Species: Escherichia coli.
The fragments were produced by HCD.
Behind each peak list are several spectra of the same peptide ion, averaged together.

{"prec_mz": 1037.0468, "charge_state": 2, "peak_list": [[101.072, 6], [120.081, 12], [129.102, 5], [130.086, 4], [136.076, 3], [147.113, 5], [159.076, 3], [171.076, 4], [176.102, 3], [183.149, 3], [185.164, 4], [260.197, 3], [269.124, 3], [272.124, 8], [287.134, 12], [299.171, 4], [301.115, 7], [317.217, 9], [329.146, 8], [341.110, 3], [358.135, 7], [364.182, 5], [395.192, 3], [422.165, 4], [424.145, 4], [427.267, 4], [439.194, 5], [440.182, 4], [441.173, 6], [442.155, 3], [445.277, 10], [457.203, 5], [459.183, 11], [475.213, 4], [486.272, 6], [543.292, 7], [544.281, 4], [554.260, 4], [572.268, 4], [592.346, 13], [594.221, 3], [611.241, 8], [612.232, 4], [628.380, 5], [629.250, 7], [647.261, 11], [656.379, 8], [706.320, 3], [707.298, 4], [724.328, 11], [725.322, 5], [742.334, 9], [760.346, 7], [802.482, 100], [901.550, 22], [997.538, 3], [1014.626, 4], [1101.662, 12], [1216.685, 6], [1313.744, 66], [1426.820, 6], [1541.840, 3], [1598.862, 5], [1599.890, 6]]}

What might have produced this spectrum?
  STTGQGDLPDSIVPLFQGIK [0.99]

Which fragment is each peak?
{"147.113": "y1", "260.197": "y2", "317.217": "y3", "445.277": "y4", "592.346": "y5", "802.482": "y7", "901.550": "y8", "1014.626": "y9", "1101.662": "y10", "1216.685": "y11", "1313.744": "y12", "1426.820": "y13", "1541.840": "y14", "1598.862": "y15", "475.213": "b5", "647.261": "b7", "760.346": "b8", "129.102": "y1-H2O", "130.086": "y1-NH3", "427.267": "y4-H2O", "171.076": "b2-H2O", "272.124": "b3-H2O", "329.146": "b4-H2O", "457.203": "b5-H2O", "629.250": "b7-H2O", "742.334": "b8-H2O", "159.076": "int TG", "269.124": "int TGQ-H2O", "287.134": "int TGQ", "299.171": "int QGI", "301.115": "int QGD", "358.135": "int GQGD", "486.272": "int PLFQ", "543.292": "int PLFQG", "656.379": "int PLFQGI", "101.072": "immonium Q", "120.081": "immonium F", "1599.890": "y15 M+1"}

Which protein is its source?
Flavodoxin YqcA (yqcA, P65367), residues 57 to 76.

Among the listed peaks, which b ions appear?
b5, b7 and b8.

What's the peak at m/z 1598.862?
What appears at m/z 1598.862 is y15, namely the last 15 residues (GDLPDSIVPLFQGIK), charge 1+.

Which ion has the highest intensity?
Peak at m/z 802.482, assigned y7: the last 7 residues (PLFQGIK), charge 1+.